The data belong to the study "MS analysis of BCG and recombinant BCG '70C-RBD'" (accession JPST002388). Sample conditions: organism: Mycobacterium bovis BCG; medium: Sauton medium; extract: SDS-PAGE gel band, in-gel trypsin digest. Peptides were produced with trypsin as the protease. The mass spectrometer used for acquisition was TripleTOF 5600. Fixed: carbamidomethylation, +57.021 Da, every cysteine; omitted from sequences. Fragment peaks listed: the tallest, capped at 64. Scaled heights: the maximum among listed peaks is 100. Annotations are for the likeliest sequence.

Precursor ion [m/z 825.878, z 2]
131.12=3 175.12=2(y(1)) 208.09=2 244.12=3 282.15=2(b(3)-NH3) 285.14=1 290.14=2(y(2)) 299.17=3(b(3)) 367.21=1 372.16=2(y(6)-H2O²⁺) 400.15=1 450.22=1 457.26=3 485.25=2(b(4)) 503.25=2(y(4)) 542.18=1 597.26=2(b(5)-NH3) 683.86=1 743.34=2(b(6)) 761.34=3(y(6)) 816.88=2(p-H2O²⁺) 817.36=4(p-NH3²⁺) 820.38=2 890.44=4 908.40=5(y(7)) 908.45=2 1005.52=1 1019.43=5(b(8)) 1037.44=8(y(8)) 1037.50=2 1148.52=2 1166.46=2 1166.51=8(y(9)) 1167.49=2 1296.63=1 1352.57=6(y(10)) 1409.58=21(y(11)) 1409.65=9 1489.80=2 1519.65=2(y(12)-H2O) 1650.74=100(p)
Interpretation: LQGWEEFEENVDR
Match probability: 0.90
Modified residues: none
Share of listed intensity explained: 79%
Cleavages seen: 10 of 12
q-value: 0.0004